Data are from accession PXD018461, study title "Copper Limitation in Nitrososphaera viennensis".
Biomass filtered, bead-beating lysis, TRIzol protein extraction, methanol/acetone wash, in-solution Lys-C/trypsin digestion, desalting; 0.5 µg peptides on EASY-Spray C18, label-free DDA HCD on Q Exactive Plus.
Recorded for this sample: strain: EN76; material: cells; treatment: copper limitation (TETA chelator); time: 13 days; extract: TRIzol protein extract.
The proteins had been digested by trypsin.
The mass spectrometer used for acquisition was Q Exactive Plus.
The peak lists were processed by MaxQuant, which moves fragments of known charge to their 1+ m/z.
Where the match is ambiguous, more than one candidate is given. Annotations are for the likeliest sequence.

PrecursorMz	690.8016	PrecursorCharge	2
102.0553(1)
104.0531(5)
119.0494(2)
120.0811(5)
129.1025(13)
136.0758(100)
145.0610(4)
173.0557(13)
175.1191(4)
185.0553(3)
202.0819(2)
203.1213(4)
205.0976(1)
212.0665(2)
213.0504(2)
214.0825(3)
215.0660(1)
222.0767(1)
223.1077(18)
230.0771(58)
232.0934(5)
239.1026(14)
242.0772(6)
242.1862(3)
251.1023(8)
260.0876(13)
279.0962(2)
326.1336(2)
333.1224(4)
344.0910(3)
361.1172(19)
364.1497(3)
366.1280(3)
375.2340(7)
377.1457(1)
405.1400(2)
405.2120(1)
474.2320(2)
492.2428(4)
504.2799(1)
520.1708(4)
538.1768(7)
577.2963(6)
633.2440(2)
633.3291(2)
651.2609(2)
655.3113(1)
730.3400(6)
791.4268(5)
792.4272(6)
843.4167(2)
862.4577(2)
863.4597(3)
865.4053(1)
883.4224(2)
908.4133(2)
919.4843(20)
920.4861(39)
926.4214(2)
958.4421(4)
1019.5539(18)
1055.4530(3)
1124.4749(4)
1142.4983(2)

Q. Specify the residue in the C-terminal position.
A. G = glycine.

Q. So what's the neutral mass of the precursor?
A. 1379.589 Da, which is the difference m/z − 1.00728 multiplied by 2.

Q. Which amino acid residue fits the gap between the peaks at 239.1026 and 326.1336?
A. Taking the difference yields 87.0310, in agreement with serine (S), residue mass 87.0320.

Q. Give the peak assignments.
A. Imm-E 102.0553; Imm-F 120.0811; Imm-Y 136.0758; a2 145.0610; b2 173.0557; internal SY-CO 223.1077; a3 232.0934; y2 239.1026; b3-H2O 242.0772; internal IK 242.1862; internal SY 251.1023; b3 260.0876; internal YD 279.0962; y3 326.1336; internal FES 364.1497; internal SYD 366.1280; b4-H2O 405.1400; internal KFE 405.2120; internal KFES 492.2428; internal DIKF 504.2799; b5-H2O 520.1708; b5 538.1768; b6-H2O 633.2440; b6 651.2609; y6 730.3400; y7 843.4167; b8-H2O 908.4133; b8 926.4214; y8 958.4421; b10 1142.4983

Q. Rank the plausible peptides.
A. DGSYDIKFESYG
Conf.: secure, 99%

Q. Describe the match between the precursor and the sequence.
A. By calculation the m/z is 690.8013, which means an error of +0.4 ppm.

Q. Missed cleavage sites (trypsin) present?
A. No cut occurred after K7, so the count is 1.

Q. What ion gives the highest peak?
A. It is Imm-Y at m/z 136.0758: the immonium ion of tyrosine.

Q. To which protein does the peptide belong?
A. Putative FAD/NAD(P)-binding oxidoreductase (NVIE_007970, A0A060HP89), residues 269 to 280.